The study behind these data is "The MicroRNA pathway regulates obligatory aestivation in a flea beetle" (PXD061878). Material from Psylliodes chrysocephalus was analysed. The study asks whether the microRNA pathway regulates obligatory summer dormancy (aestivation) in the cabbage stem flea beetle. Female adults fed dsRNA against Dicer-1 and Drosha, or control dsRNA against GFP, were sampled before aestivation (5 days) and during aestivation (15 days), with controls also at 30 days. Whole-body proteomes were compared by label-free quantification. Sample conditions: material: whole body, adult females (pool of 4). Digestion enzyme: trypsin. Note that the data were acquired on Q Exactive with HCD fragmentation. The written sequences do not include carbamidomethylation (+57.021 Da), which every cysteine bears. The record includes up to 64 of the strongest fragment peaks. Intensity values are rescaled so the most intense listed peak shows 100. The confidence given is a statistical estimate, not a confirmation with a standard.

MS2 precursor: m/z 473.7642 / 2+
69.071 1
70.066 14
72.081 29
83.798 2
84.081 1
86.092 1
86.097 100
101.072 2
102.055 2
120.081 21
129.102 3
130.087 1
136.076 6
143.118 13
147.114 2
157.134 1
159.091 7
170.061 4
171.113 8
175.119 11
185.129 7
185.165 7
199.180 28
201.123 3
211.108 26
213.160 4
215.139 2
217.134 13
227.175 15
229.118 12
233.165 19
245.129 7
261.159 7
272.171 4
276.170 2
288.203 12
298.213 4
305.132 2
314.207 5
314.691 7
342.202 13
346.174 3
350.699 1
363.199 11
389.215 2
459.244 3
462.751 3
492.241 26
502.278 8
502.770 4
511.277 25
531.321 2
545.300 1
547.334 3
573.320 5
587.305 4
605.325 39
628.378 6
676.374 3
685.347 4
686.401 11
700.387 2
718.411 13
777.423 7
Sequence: [Acetyl]-SVILESTR
Probability: 99%
Not ruled out: n/a
Mods: acetylation on the N-terminus
Chemical formula: C40H71N11O15
Monoisotopic mass: 945.5131 Da
Precursor mass error: +0.8 ppm
Intensity explained: 50%
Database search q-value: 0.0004
Taxon: Psylliodes chrysocephalus
Precursor neutral mass: 945.514 Da
Labelled peaks: imm V at 72.081 | imm L/I at 86.097 | a1 at 102.055 | y1 at 175.119 | internal VI-CO at 185.165 | a2 at 201.123 | b2-H2O at 211.108 | internal VI at 213.160 | b2 at 229.118 | y2 at 276.170 | a3 at 314.207 | b3 at 342.202 | y3-NH3 at 346.174 | y3 at 363.199 | y4 at 492.241 | y5 at 605.325 | y6 at 718.411
Probably co-isolated: ILAVPFTEFKPR/3 at m/z 473.28, with b2 at 227.175 | y2 at 272.171 | b3 at 298.213 | y4 at 547.334 | y5 at 676.374 | y6 at 777.423